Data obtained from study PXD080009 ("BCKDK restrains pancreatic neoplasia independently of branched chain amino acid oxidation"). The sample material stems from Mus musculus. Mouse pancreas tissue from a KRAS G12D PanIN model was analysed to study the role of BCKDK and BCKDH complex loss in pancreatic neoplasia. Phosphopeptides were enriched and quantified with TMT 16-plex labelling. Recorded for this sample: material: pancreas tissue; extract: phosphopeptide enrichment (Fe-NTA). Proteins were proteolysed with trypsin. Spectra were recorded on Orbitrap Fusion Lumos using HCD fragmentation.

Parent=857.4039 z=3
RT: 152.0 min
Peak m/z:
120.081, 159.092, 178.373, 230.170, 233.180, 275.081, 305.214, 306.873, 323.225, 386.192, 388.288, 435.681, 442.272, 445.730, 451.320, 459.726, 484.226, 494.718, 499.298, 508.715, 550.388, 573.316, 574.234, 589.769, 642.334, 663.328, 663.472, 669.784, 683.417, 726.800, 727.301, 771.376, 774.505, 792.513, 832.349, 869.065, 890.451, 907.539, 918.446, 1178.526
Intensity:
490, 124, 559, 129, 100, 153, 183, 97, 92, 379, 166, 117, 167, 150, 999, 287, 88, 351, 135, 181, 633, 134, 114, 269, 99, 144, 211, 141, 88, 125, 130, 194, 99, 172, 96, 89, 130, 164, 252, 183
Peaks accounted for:
ion	m/z
y1	451.320
y2	550.388
y3	663.472
y4	792.513
y5	907.539
b1	442.272
b2	573.316
b5^2+	508.715
b6^2+	574.234
y4-18	774.505
b3-98	642.334
b4-98	771.376
b4-98^2+	386.192
b5-98	918.446
b5-98^2+	459.726
b7-98	1178.526
b7-98^2+	589.769
b8-98^2+	669.784
b9-98^2+	726.800
C(cam)N internal	275.081
imm F	120.081
whole tag	305.214
b9-98^2+ M+1	727.301
Rank 1: (tmtpro)-HMS(ph)EFMEC(cam)NLDELVK(tmtpro)
Posterior probability: 0.99
Other contenders: none in contention
Calculated mass: 2569.1913 Da
Precursor error: -0.6 ppm
Bonds covered: 9 of 14
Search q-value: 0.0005
Protein: Proteasome subunit alpha type-1 (Psma1, Q9R1P4)
Taxon: Mus musculus
Observed mass: 2569.190 Da